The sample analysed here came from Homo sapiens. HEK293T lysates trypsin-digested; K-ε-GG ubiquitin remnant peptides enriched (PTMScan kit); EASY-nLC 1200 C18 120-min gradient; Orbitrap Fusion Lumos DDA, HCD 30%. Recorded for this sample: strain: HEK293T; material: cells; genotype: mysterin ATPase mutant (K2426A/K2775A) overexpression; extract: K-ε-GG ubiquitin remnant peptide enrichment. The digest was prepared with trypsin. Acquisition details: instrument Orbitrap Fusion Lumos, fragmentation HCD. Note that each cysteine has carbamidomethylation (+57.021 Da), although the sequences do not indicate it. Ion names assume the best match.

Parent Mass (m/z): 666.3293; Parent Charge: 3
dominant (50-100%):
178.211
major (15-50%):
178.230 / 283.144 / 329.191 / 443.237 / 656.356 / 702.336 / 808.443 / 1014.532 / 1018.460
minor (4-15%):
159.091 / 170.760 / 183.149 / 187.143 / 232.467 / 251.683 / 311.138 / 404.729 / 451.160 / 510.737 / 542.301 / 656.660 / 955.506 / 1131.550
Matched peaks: 329.191 -> y3 +PGR | 443.237 -> y4 +N | 542.301 -> y5 +V | 702.336 -> y6 +C | 1018.460 -> y9 +GCV | 1131.550 -> y10 +L | 311.138 -> b2 +YF | 283.144 -> a2
Best match: YFVK(gg)DVLGCVCVNPGR
Posterior probability: 0.90
Mass error: +0.1 ppm; From protein: DNA polymerase alpha subunit B (POLA2, Q14181); Location: 546-561